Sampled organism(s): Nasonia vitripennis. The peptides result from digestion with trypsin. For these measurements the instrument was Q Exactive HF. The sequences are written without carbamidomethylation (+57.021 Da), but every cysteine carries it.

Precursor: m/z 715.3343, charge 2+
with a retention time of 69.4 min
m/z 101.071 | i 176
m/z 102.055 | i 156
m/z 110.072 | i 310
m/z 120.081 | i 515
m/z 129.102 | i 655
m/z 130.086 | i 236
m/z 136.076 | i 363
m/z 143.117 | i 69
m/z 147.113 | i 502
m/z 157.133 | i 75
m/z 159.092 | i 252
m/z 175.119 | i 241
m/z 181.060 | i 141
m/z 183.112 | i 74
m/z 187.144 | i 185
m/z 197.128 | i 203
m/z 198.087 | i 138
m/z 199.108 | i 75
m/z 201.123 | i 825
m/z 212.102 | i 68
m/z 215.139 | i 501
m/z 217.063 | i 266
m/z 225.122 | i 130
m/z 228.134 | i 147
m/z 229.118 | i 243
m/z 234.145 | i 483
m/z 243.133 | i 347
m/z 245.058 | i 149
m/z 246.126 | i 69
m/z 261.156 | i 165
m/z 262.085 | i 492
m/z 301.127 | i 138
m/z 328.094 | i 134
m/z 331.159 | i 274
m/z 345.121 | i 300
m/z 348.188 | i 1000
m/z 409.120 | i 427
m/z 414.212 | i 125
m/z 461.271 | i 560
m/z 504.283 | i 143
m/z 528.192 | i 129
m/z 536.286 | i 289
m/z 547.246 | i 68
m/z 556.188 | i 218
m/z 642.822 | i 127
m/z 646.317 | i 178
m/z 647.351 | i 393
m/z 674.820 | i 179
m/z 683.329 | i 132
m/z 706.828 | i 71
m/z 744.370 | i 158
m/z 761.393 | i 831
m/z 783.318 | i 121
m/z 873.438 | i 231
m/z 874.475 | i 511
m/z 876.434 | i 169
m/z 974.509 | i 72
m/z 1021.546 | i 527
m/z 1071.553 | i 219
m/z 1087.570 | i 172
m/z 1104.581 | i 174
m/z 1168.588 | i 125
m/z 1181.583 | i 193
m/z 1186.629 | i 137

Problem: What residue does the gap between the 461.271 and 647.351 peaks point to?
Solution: The gap comes to 186.080. The residue that fits is tryptophan (W), residue mass 186.079.

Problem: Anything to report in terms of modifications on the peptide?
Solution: The answer is yes: oxidation on M1 and oxidation on M3.

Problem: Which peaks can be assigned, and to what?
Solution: y1 at 147.113, y2 at 234.145, y3 at 348.188, y4 at 461.271, y5 at 647.351, y6 at 761.393, y7 at 874.475, y8 at 1021.546, y9 at 1168.588, b2 at 262.085, b3 at 409.120, b4 at 556.188, b6 at 783.318, y1-H2O at 129.102, y1-NH3 at 130.086, y3-NH3 at 331.159, y6-NH3 at 744.370, y9-CH4SO at 1104.581, b2-CH4SO at 198.087, b2-NH3 at 245.058, b3-CH4SO at 345.121, a4 at 528.192, precursor-CH4SO++ at 683.329, int IN at 228.134, int NW at 301.127, int INW at 414.212, immonium F at 120.081, immonium W at 159.092

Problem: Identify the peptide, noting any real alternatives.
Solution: M(ox)NM(ox)FINWINSK
Match probability: 99%
Other candidates: none in contention

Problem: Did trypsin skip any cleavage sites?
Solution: It has none.

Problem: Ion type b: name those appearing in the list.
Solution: b2, b3, b4 and b6.

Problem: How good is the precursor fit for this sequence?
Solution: Calc. m/z 715.3338, error +0.7 ppm.